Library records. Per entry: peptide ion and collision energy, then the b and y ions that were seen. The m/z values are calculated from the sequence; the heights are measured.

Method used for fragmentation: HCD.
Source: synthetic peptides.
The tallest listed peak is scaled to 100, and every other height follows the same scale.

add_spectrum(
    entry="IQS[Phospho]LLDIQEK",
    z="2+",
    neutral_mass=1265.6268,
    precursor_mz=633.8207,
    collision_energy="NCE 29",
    peaks=[(147.113, 45, "y1+"), (242.150, 84, "b2+"), (276.155, 17, "y2+"), (404.214, 38, "y3+"), (409.148, 11, "b3+"), (517.298, 40, "y4+"), (577.279, 32, "y9++"), (632.325, 100, "y5+"), (745.409, 82, "y6+"), (858.493, 41, "y7+"), (1025.491, 77, "y8+")]
)

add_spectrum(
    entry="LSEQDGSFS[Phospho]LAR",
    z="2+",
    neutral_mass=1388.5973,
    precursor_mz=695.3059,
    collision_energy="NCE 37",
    peaks=[(175.119, 100, "y1+"), (201.123, 66, "b2+"), (246.156, 48, "y2+"), (330.166, 9, "b3+"), (359.240, 38, "y3+"), (526.238, 14, "y4+"), (673.307, 7, "y5+"), (817.360, 50, "y7+"), (932.387, 22, "y8+")]
)

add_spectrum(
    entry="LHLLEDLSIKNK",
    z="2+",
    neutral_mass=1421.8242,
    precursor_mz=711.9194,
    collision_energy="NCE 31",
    peaks=[(147.113, 3, "y1+"), (251.150, 100, "b2+"), (261.156, 22, "y2+"), (364.234, 52, "b3+"), (389.251, 15, "y3+"), (473.764, 4, "y8++"), (477.318, 7, "b4+"), (502.335, 5, "y4+"), (586.848, 2, "y10++"), (589.367, 6, "y5+"), (606.361, 4, "b5+"), (638.867, 2, "b11++"), (655.377, 32, "y11++"), (702.451, 8, "y6+"), (721.388, 7, "b6+"), (817.478, 8, "y7+"), (834.472, 5, "b7+"), (921.504, 5, "b8+"), (946.520, 13, "y8+"), (1034.588, 2, "b9+"), (1059.604, 26, "y9+"), (1172.688, 38, "y10+")]
)

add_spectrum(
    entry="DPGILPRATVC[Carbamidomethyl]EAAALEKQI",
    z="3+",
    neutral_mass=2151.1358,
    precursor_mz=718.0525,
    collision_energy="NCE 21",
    peaks=[(132.102, 25, "y1+"), (270.108, 25, "b3+"), (383.193, 50, "b4+"), (496.277, 25, "b5+"), (630.382, 12, "y5+"), (655.332, 25, "b12++"), (690.851, 50, "b13++"), (701.419, 25, "y6+"), (726.369, 50, "b14++"), (761.888, 38, "b15++"), (772.456, 12, "y7+"), (818.430, 25, "b16++"), (828.941, 50, "y15++"), (882.951, 25, "b17++"), (885.483, 100, "y16++"), (946.999, 25, "b18++"), (970.535, 25, "y18++"), (1011.028, 50, "b19++")]
)

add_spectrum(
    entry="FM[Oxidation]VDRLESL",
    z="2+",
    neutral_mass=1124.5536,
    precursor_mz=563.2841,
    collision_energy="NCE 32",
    peaks=[(132.102, 15, "y1+"), (219.134, 22, "y2+"), (295.111, 17, "b2+"), (333.157, 2, "b5++"), (389.699, 2, "b6++"), (394.180, 2, "b3+"), (454.221, 4, "b7++"), (497.737, 3, "b8++"), (617.362, 10, "y5+"), (665.308, 5, "b5+"), (732.389, 27, "y6+"), (778.392, 4, "b6+"), (831.457, 100, "y7+"), (907.434, 15, "b7+"), (978.492, 15, "y8+"), (994.466, 6, "b8+")]
)

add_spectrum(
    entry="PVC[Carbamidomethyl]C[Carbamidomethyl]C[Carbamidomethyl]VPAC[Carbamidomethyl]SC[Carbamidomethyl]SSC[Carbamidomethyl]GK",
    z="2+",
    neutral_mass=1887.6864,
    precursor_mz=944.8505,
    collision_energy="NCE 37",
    peaks=[(197.128, 32, "b2+"), (204.134, 18, "y2+"), (357.159, 45, "b3+"), (364.165, 25, "y3+"), (451.197, 22, "y4+"), (517.190, 16, "b4+"), (538.229, 31, "y5+"), (677.220, 11, "b5+"), (698.260, 20, "y6+"), (776.289, 5, "b6+"), (785.292, 22, "y7+"), (945.322, 28, "y8+"), (1016.359, 15, "y9+"), (1113.412, 100, "y10+"), (1212.481, 10, "y11+")]
)

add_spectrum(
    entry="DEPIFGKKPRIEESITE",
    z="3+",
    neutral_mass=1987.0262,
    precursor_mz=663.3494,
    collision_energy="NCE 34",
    peaks=[(148.060, 98, "y1+"), (245.077, 25, "b2+"), (249.108, 100, "y2+"), (342.130, 23, "b3+"), (455.214, 9, "b4+"), (602.282, 3, "b5+"), (659.304, 1, "b6+"), (693.883, 4, "y12++"), (705.891, 2, "b12++"), (767.417, 2, "y13++"), (770.412, 6, "b13++"), (813.928, 31, "b14++"), (870.470, 14, "b15++"), (872.486, 5, "y15++"), (915.493, 1, "b8+"), (920.994, 4, "b16++"), (1073.547, 1, "y9+")]
)

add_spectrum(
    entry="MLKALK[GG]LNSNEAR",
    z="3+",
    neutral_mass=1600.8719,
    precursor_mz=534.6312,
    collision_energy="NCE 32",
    peaks=[(175.119, 35, "y1+"), (245.132, 20, "b2+"), (246.156, 31, "y2+"), (375.199, 16, "y3+"), (444.264, 19, "b4+"), (489.242, 47, "y4+"), (523.273, 19, "y8++"), (557.348, 16, "b5+"), (576.274, 95, "y5+"), (614.348, 9, "b10++"), (615.333, 14, "y10++"), (678.869, 8, "b11++"), (679.381, 67, "y11++"), (690.317, 100, "y6+"), (735.923, 24, "y12++"), (799.486, 12, "b6+"), (803.401, 63, "y7+"), (1045.538, 9, "y8+"), (1229.660, 9, "y10+")]
)

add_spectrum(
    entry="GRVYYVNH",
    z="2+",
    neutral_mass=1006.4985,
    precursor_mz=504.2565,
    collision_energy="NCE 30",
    peaks=[(156.077, 100, "y1+"), (214.130, 5, "b2+"), (270.120, 33, "y2+"), (313.198, 3, "b3+"), (369.188, 6, "y3+"), (369.700, 1, "b6++"), (476.262, 11, "b4+"), (532.251, 5, "y4+"), (639.325, 29, "b5+"), (695.315, 4, "y5+"), (738.393, 42, "b6+"), (794.383, 2, "y6+"), (852.436, 89, "b7+")]
)

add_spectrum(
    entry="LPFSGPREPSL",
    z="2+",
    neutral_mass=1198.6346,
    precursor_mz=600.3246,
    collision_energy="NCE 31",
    peaks=[(132.102, 4, "y1+"), (211.144, 21, "b2+"), (219.134, 3, "y2+"), (316.187, 6, "y3+"), (358.213, 5, "b3+"), (445.245, 4, "b4+"), (491.261, 1, "b9++"), (495.256, 3, "y9++"), (502.266, 2, "b5+"), (534.777, 19, "b10++"), (543.783, 90, "y10++"), (698.383, 19, "y6+"), (755.420, 35, "b7+"), (842.437, 100, "y8+"), (884.462, 6, "b8+"), (989.505, 90, "y9+"), (1068.547, 3, "b10+"), (1086.558, 21, "y10+")]
)

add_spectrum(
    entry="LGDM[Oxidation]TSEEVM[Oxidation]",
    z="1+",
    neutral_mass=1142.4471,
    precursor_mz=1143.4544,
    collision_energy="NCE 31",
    peaks=[(166.053, 80, "y1+"), (265.122, 89, "y2+"), (286.140, 69, "b3+"), (433.175, 68, "b4+"), (534.223, 53, "b5+"), (750.297, 49, "b7+"), (879.340, 100, "b8+"), (978.408, 71, "b9+")]
)

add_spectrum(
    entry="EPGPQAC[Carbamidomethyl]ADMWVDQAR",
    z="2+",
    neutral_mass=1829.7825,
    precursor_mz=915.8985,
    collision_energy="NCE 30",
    peaks=[(175.119, 14, "y1+"), (246.156, 9, "y2+"), (374.215, 44, "y3+"), (489.242, 35, "y4+"), (580.273, 2, "b6+"), (588.310, 26, "y5+"), (774.389, 42, "y6+"), (802.851, 2, "y14++"), (851.377, 21, "y15++"), (905.430, 46, "y7+"), (1020.457, 42, "y8+"), (1091.494, 56, "y9+"), (1251.525, 100, "y10+"), (1322.562, 68, "y11+"), (1450.620, 6, "y12+"), (1604.694, 10, "y14+")]
)

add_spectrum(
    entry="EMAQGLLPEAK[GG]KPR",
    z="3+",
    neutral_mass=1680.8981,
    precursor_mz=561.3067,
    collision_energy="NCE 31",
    peaks=[(261.090, 10, "b2+"), (272.172, 7, "y2+"), (332.127, 2, "b3+"), (357.224, 4, "y5++"), (400.267, 4, "y3+"), (421.746, 3, "y6++"), (470.272, 100, "y7++"), (526.814, 30, "y8++"), (583.356, 6, "y9++"), (611.867, 51, "y10++"), (642.405, 5, "y4+"), (675.896, 10, "y11++"), (711.415, 22, "y12++"), (713.442, 8, "y5+"), (776.935, 1, "y13++"), (842.484, 6, "y6+"), (939.537, 67, "y7+"), (1052.621, 6, "y8+"), (1222.727, 2, "y10+")]
)